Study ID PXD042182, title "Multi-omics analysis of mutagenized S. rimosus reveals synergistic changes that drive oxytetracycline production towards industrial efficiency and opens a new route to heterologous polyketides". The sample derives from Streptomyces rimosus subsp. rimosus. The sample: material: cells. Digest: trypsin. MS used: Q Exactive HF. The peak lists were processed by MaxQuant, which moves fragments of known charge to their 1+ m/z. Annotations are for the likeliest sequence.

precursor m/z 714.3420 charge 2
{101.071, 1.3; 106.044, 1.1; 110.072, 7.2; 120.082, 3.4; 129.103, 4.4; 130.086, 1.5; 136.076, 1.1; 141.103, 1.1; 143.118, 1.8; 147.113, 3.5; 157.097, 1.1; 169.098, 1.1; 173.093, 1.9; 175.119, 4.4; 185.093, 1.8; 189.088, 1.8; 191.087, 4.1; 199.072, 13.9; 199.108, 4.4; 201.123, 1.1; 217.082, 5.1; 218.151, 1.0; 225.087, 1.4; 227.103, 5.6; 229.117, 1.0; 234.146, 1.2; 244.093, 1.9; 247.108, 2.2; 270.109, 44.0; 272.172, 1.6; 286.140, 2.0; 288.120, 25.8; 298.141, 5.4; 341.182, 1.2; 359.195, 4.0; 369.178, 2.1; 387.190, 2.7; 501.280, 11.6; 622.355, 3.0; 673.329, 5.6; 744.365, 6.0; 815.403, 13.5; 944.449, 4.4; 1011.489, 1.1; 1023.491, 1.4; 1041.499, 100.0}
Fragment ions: int SP-CO = 157.10; int TA = 173.09; y1 = 175.12; int SP = 185.09; a2 = 189.09; b2-H2O = 199.07; int PE-CO = 199.11; b2 = 217.08; int PE = 227.10; int AGD = 244.09; b3-H2O = 270.11; y2 = 272.17; b3 = 288.12; int PEA = 298.14; a4 = 359.20; b4-H2O = 369.18; b4 = 387.19; y5 = 501.28; y7 = 673.33; y8 = 744.37; y9 = 815.40; y10 = 944.45; y11-H2O = 1023.49; y11 = 1041.50
Peptide: DTAVPEAAGDAASPR, probability 99%
Formula: C58H94N18O24
Precursor mass error: +0.4 ppm
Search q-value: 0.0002
Organism: Streptomyces rimosus
Observed mass: 1426.669 Da